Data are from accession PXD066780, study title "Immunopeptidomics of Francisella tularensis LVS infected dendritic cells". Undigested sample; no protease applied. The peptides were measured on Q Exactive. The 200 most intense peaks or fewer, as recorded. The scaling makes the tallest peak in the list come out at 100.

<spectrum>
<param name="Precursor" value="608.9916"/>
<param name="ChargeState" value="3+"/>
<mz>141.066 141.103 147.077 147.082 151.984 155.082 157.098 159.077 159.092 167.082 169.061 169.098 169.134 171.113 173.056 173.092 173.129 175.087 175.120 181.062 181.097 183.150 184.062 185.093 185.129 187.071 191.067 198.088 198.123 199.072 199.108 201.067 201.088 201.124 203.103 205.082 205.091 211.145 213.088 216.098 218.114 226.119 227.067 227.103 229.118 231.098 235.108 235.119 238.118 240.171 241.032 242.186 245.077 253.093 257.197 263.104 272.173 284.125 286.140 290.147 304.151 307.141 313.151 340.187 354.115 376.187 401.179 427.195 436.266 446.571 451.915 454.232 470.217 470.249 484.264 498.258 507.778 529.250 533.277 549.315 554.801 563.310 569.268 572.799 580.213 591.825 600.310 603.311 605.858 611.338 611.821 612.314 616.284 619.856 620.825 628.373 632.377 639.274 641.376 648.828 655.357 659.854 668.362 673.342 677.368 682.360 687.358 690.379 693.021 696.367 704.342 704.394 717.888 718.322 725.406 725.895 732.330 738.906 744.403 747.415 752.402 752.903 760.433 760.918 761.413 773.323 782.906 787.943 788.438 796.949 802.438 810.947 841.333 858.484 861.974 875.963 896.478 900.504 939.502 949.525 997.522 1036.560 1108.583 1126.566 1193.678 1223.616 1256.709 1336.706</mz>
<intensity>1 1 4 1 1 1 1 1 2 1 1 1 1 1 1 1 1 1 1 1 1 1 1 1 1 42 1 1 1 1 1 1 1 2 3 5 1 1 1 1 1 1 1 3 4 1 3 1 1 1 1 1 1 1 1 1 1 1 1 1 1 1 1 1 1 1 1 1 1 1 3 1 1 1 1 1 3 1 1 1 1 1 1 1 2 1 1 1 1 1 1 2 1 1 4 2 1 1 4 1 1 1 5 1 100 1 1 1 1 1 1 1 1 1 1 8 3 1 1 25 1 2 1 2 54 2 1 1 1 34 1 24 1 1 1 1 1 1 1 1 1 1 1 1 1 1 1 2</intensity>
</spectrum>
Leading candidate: LPETFRRPQIDPAVEG (confidence 90%)
Modifications: none
Molecular formula: C81H129N23O25
Precursor error: -0.0 ppm
Matched intensity: 65%
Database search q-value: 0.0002
Protein: Stromal membrane-associated protein 2 (Smap2, Q7TN29)
Observed mass: 1823.953 Da
Residues whose order the peaks leave open: L1-P2, T4-R6, P8-Q9, E15-G16
Annotation:
y2: 205.082
y3: 304.151
b2: 211.145
b3: 340.187
b6: 744.403
b7: 900.504
b9²⁺: 563.310
b10²⁺: 619.856
b11²⁺: 677.368
b12²⁺: 725.895
b13²⁺: 761.413
b14²⁺: 810.947
y2-H2O: 187.071
y3-H2O: 286.140
y5-H2O: 454.232
b9-NH3: 1108.583
b9-NH3²⁺: 554.801
b10-NH3²⁺: 611.338
b11-NH3: 1336.706
b11-H2O²⁺: 668.362
b13-H2O²⁺: 752.402
b13-NH3²⁺: 752.903
b14-NH3²⁺: 802.438
a2: 183.150
precursor-NH3³⁺: 603.311
int. PA-CO: 141.103
int. PA: 169.098
int. AV: 171.113
int. DP-CO: 185.093
int. PQ-CO: 198.123
int. PE-CO: 199.108
int. ID-CO: 201.124
int. ET-CO: 203.103
int. DP: 213.088
int. PQ: 226.119
int. PE: 227.103
int. ID: 229.118
int. ET: 231.098
int. DPA: 284.125